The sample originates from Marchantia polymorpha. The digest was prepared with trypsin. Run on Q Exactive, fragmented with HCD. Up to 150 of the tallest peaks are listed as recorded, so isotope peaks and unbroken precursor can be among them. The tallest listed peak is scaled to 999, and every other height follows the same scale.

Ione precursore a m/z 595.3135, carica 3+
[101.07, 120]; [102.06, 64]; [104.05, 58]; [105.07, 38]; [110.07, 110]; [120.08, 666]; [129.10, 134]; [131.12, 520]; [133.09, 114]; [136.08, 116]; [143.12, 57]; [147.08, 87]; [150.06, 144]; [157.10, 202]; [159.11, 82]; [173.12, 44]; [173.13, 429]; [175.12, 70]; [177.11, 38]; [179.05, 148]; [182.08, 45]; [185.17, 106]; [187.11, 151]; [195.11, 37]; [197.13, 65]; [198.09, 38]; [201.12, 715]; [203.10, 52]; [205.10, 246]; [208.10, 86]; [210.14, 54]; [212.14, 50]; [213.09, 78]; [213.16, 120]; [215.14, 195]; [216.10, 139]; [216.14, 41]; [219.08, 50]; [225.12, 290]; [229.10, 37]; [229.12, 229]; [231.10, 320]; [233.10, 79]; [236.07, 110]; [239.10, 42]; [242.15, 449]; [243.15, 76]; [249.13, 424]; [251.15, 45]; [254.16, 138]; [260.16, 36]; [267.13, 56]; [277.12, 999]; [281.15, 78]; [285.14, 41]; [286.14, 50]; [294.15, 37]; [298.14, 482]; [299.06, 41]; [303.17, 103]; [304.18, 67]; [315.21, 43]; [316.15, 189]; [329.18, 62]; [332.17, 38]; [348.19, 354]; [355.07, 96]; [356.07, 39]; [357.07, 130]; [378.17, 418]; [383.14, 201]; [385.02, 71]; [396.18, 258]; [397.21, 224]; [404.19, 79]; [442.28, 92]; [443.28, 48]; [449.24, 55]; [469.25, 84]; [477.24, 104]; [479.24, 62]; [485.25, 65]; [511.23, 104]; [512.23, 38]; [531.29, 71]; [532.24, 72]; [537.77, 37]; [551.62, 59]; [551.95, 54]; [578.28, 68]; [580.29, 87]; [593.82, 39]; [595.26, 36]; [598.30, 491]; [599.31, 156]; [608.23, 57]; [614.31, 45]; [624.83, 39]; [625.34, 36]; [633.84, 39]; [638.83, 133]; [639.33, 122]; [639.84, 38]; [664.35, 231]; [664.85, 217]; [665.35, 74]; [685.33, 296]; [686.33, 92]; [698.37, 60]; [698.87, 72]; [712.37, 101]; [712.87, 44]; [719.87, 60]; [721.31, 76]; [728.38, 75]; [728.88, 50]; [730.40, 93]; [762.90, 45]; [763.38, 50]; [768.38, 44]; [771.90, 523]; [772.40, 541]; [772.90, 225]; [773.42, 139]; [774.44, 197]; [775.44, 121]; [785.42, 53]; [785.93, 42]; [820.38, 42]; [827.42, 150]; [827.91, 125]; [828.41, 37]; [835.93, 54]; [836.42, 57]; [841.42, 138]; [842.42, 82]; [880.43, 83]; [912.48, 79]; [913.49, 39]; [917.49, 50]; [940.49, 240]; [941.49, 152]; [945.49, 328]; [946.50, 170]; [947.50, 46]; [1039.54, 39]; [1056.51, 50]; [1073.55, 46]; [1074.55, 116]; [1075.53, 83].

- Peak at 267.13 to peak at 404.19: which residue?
  A difference of 137.06 is observed; it matches histidine (H), residue mass 137.06.

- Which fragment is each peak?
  {"101.07": "Q immonium", "102.06": "y1-H2O", "110.07": "H immonium", "120.08": "F immonium", "225.12": "b2-NH3", "242.15": "b2", "243.15": "b2 isotope", "249.13": "y2-H2O", "267.13": "y2", "329.18": "b3", "332.17": "internal PPH", "404.19": "y3", "469.25": "internal SQPR", "479.24": "internal PPHF", "537.77": "y10++", "580.29": "y5-H2O", "598.30": "y5", "599.31": "y5 isotope", "614.31": "internal PGQPPH", "633.84": "b12-NH3++", "664.35": "y12++", "664.85": "y12++ isotope", "719.87": "y13-NH3++", "728.38": "y13++", "728.88": "y13++ isotope", "762.90": "y14-H2O++", "763.38": "y14-NH3++", "771.90": "y14++", "772.40": "y14++ isotope", "772.90": "y14++ 2nd isotope", "827.42": "y15-NH3++", "827.91": "y15-NH3++ isotope", "828.41": "y15-NH3++ 2nd isotope", "835.93": "y15++", "836.42": "y15++ isotope", "880.43": "y8", "1074.55": "y10"}

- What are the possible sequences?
  LQSQPRPPPGQPPHFT
Match confidence: 99%

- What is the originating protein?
  Mitochondrial carnitine/acylcarnitine carrier-like protein (Mp_7g16920, A0AAF6C0K1), residues 32 to 47; number of other genes with the same peptide: 1.

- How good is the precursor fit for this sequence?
  Error +1.2 ppm vs. calculated m/z 595.3128.